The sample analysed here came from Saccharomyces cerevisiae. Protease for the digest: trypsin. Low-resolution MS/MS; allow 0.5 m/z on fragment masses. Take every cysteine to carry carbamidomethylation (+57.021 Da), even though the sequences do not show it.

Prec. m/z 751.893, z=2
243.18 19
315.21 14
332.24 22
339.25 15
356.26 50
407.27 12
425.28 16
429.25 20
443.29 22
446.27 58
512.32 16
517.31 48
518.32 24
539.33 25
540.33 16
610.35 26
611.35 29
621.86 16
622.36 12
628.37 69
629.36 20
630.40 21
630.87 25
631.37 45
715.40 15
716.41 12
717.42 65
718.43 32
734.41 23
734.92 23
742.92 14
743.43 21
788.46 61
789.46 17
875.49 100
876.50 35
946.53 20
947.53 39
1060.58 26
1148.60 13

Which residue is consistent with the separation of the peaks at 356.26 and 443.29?
The observed gap, 87.03, agrees with the residue mass of serine (S), 87.03.

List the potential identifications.
EILSNASASLANNAK
Match confidence: 99%

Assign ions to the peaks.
[(243.18, "b2"), (315.21, "y3-NH3"), (332.24, "y3"), (339.25, "b3-NH3"), (356.26, "b3"), (425.28, "b4-H2O"), (429.25, "y4-NH3 or y9-H2O²⁺"), (443.29, "b4"), (446.27, "y4"), (517.31, "y5"), (539.33, "b5-H2O"), (610.35, "b6-H2O"), (611.35, "b6-NH3"), (621.86, "y13-H2O²⁺"), (628.37, "b6"), (629.36, "b6 13C"), (630.40, "y6"), (630.87, "y13²⁺"), (715.40, "b7"), (717.42, "y7"), (718.43, "y7 13C"), (742.92, "p-H2O²⁺"), (788.46, "y8"), (789.46, "y8 13C"), (875.49, "y9"), (876.50, "y9 13C"), (946.53, "y10"), (1060.58, "y11")]

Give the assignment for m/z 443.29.
The signal at m/z 443.29 corresponds to b4, namely the first 4 residues (EILS), charge 1+.

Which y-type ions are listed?
y3, y4, y5, y6, y7, y8, y9, y10, y11 and y13.

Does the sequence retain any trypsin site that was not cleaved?
Zero missed sites.